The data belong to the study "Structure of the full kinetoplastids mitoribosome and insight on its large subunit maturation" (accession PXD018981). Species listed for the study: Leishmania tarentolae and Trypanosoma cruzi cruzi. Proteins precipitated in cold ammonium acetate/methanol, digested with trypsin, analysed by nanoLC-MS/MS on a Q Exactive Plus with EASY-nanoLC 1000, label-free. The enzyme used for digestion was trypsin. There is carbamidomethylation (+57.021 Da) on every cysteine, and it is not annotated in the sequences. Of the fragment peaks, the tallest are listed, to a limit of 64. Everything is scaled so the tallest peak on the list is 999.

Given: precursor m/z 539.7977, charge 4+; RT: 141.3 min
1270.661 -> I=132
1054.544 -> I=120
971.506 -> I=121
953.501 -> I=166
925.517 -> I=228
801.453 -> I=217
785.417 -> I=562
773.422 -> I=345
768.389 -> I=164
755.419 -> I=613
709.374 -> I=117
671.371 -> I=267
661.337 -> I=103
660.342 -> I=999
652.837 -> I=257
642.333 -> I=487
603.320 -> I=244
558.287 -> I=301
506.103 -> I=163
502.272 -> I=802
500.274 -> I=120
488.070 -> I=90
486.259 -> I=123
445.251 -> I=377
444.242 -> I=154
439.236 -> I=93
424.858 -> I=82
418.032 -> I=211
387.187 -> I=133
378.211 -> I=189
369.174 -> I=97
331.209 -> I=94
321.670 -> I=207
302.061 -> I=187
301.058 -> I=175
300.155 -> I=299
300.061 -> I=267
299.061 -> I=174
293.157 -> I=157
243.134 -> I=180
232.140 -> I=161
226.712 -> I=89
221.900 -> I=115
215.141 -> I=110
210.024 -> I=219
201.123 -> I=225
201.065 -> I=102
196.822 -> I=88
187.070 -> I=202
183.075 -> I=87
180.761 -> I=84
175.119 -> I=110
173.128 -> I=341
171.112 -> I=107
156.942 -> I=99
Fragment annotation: 175.12 -> y1 +R, 232.14 -> y2 +G, 331.21 -> y3 +V, 445.25 -> y5 +GG, 502.27 -> y6 +G, 603.32 -> y7 +T, 660.34 -> y8 +G, 773.42 -> y9 +I, 558.29 -> b5, 671.37 -> b6 +L, 785.42 -> b7 +N, 971.51 -> b9 +VS, 486.26 -> b9^2, 1270.66 -> b12 +LEG, 293.16 -> y7-H2O^2, 642.33 -> y8-H2O, 321.67 -> y8-H2O^2, 755.42 -> y9-H2O, 378.21 -> y9-H2O^2, 925.52 -> y11-H2O, 768.39 -> b7-NH3, 953.50 -> b9-H2O, 171.11 -> int. GI, 173.13 -> int. SL-CO, 187.07 -> int. EG, 201.12 -> int. SL, 215.14 -> int. EL-CO, 243.13 -> int. EL, 300.16 -> int. LEG, 387.19 -> int. SLEG
Putative peptide: KTAQELNVSLEGIIGTGGGVGR
Assignment confidence: 0.99
Theoretical neutral mass: 2155.1597 Da; Precursor error: +0.9 ppm; Intensity explained: 71%; Bonds covered: 13 of 21; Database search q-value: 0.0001